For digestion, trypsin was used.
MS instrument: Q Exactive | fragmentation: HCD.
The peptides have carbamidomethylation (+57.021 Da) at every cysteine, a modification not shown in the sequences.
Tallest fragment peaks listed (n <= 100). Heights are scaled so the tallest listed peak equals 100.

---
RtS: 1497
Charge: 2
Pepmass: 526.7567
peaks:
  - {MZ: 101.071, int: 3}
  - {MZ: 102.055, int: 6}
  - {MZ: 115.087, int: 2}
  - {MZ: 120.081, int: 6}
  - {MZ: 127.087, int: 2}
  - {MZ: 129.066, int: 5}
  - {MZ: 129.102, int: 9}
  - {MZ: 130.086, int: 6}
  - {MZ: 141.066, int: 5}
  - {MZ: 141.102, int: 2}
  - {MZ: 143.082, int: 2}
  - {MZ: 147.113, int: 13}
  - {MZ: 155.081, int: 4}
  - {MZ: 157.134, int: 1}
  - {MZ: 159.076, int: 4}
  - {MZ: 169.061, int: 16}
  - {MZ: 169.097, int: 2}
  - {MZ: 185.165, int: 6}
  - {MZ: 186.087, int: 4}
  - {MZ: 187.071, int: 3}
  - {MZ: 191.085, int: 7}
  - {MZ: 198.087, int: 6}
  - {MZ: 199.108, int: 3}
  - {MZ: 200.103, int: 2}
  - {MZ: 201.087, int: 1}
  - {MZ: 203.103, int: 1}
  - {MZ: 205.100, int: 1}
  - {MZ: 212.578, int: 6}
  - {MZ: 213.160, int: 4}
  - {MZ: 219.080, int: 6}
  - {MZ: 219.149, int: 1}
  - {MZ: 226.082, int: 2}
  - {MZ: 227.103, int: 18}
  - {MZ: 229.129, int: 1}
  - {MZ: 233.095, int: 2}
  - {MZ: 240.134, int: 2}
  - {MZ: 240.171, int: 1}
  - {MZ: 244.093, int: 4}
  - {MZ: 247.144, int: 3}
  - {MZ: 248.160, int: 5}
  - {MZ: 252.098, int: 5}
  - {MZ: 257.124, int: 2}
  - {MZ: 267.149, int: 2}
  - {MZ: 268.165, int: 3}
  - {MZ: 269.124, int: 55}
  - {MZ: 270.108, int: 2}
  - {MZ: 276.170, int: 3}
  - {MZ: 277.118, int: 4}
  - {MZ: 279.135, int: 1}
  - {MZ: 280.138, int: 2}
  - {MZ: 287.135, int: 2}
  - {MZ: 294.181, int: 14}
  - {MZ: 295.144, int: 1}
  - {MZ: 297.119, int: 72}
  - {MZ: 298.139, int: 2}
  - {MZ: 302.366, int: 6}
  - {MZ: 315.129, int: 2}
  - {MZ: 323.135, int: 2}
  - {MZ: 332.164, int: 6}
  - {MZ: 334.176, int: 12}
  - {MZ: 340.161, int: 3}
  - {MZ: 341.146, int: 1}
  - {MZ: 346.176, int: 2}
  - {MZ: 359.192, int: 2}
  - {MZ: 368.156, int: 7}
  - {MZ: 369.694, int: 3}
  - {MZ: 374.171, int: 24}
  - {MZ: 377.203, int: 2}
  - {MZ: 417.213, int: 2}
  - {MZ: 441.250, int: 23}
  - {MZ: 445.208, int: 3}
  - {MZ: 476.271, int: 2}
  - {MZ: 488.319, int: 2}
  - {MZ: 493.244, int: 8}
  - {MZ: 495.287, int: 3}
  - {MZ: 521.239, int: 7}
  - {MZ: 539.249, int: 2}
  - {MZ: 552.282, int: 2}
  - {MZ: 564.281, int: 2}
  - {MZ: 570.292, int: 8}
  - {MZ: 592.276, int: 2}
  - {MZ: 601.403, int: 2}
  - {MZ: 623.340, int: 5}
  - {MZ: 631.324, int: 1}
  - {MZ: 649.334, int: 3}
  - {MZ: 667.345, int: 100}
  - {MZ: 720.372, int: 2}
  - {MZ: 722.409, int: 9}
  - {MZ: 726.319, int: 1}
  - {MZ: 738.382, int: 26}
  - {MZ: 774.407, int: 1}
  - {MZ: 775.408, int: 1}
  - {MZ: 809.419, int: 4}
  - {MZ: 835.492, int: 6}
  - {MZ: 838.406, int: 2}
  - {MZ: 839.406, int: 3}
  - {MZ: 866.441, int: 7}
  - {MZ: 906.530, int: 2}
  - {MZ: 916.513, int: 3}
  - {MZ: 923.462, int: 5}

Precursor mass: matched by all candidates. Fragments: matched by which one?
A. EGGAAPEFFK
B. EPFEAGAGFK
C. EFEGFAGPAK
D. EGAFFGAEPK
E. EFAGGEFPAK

Final answer: A, EGGAAPEFFK.

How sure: firm
Peak labels: 101.071 is internal-GA-CO; 102.055 is a1; 115.087 is internal-AA-CO; 120.081 is Imm-F; 129.066 is internal-GA; 129.102 is y1-H2O; 130.086 is y1-NH3; 141.102 is internal-AP-CO; 143.082 is internal-AA; 147.113 is y1; 159.076 is a2; 169.061 is b2-H2O; 169.097 is internal-AP; 186.087 is internal-GGA; 187.071 is b2; 199.108 is internal-PE-CO; 200.103 is internal-GAA; 226.082 is b3-H2O; 227.103 is internal-PE; 240.134 is internal-AAP; 244.093 is b3; 257.124 is internal-GGAA; 267.149 is internal-FF-CO; 276.170 is y2-H2O; 277.118 is internal-EF; 287.135 is a4; 294.181 is y2; 295.144 is internal-FF; 297.119 is b4-H2O; 298.139 is internal-APE; 315.129 is b4; 334.176 is y5++; 368.156 is b5-H2O; 369.694 is y6++; 374.171 is internal-PEF; 441.250 is y3; 445.208 is internal-APEF; 521.239 is internal-PEFF; 552.282 is y4-H2O; 570.292 is y4; 649.334 is y5-H2O; 667.345 is y5; 720.372 is y6-H2O; 738.382 is y6; 809.419 is y7; 866.441 is y8; 923.462 is y9
Probably mixed in: M[Oxidation]AIVFVETK (2+), giving 219.080 is b2; 248.160 is y2; 332.164 is b3; 377.203 is y3; 476.271 is y4; 623.340 is y5; 722.409 is y6; 835.492 is y7; 906.530 is y8